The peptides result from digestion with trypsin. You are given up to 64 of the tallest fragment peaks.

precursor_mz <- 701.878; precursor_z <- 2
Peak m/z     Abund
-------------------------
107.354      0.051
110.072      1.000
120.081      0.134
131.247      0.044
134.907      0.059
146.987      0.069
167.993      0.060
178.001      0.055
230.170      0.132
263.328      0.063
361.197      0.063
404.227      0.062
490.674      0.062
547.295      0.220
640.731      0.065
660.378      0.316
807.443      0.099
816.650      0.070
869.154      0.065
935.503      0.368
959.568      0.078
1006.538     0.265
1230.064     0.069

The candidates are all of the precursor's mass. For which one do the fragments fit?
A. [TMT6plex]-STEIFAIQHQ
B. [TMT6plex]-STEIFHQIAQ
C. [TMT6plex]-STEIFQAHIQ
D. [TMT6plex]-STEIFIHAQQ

Option C: [TMT6plex]-STEIFQAHIQ. How many b and y ions match? 3 for A, 3 for B, 5 for C and 3 for D.

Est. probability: 0.95
Peak labels:
- H immonium, 110.072
- F immonium, 120.081
- cleaved tag, 230.170
- b(3), 547.295
- b(4), 660.378
- b(5), 807.443
- b(6), 935.503
- b(7), 1006.538